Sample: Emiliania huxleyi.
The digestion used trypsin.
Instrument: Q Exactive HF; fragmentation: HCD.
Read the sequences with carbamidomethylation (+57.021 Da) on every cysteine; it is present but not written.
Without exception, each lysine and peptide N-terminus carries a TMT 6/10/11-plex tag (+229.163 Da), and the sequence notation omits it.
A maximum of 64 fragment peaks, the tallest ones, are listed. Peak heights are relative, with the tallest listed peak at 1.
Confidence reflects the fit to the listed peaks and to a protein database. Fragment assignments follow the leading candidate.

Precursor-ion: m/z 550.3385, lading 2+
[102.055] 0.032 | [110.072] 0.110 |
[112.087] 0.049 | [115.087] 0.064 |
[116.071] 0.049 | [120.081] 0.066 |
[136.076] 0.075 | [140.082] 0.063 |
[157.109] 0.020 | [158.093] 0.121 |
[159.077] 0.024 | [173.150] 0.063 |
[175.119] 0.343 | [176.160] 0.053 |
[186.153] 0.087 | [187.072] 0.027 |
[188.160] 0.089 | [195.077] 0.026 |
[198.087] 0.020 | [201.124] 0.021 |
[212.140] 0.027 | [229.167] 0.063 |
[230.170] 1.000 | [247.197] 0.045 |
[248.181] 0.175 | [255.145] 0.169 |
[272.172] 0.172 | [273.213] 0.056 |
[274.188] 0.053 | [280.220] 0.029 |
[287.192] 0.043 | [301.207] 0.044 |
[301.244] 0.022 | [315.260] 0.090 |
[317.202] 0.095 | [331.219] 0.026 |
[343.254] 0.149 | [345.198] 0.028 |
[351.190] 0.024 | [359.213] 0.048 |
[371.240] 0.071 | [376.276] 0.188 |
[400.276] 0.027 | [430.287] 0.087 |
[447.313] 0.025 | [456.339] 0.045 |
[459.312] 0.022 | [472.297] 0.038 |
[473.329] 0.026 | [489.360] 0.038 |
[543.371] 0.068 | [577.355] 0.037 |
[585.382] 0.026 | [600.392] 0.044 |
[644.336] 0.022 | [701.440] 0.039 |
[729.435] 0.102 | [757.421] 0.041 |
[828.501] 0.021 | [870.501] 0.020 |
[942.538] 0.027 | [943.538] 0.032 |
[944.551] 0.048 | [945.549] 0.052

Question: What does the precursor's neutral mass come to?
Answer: First m/z − 1.00728, then × 2: 1098.662 Da.

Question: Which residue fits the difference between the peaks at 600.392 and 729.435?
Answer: A difference of 129.043 is observed; it matches glutamate (E), residue mass 129.043.

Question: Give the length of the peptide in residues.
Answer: The peptide has 8 residues.

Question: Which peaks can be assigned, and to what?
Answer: 102.055 (imm. E); 112.087 (imm. R-NH3); 157.109 (y1-H2O+); 158.093 (y1-NH3+); 175.119 (y1+); 230.170 (whole tag); 255.145 (y2-NH3+); 272.172 (y2+); 315.260 (a1+); 343.254 (b1+); 371.240 (y3+); 456.339 (b2+); 543.371 (b3+); 600.392 (b4+); 644.336 (y6+); 701.440 (a5+); 729.435 (b5+); 757.421 (y7+); 828.501 (b6+)

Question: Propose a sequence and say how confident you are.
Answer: IISGEVPR, 99%

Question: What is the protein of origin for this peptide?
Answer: ADP/ATP translocase (EMIHUDRAFT_433495, R1D5S6), residues 73 to 80; it is shared, with other genes numbering 1.

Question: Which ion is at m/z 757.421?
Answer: The annotation at m/z 757.421 is y7+, which stands for the last 7 residues (ISGEVPR), charge 1+.

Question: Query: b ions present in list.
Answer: b1, b2, b3, b4, b5 and b6.